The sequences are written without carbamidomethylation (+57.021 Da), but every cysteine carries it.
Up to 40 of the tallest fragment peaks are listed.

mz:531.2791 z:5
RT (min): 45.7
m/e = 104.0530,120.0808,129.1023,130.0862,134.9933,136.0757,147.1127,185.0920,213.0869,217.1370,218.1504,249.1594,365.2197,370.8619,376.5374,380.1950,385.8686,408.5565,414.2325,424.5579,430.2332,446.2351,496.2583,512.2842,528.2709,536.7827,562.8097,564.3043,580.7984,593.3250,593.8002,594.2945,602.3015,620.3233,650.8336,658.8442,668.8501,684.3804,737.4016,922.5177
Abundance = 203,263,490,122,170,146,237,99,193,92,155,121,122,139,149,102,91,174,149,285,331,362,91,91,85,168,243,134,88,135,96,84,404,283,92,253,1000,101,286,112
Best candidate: KLNRGDKMEMLPDTTGKGALMFAK
Estimated confidence: 99%
Monoisotopic mass: 2651.3597 Da; Mass error: -0.2 ppm; Matched intensity: 68%; Neutral mass: 2651.359 Da; Order not shown by the fragments: K1-D6, K7-E9, G16-K17, G18-L20
Peaks accounted for: 104.0530 [immonium M]; 120.0808 [immonium F]; 129.1023 [y_1-H2O]; 130.0862 [y_1-NH3]; 147.1127 [y_1]; 185.0920 [int(PD-CO)]; 213.0869 [int(PD)]; 218.1504 [y_2]; 365.2197 [y_3]; 446.2351 [y_13 3+]; 496.2583 [y_4]; 512.2842 [y_10 2+]; 528.2709 [b_9-NH3 2+]; 536.7827 [b_9 2+]; 562.8097 [y_11 2+]; 602.3015 [b_10 2+]; 620.3233 [y_12 2+]; 658.8442 [b_11 2+]; 668.8501 [y_13 2+]; 684.3804 [b_6]; 737.4016 [y_7]; 922.5177 [y_9]

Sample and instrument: In terms of species, the sample is from Homo sapiens. Conditions of this sample: run type: fraction series; material: ureter tissue; clinical group: healthy; extract: whole tissue protein extract, OFFGel isoelectric focusing prefractionation, tryptic digest; method: Q Exactive, 120 min reversed-phase gradient, DDA; fraction: OFFGel fraction 3. Enzyme used for proteolysis: trypsin. Which fragmentation method? HCD.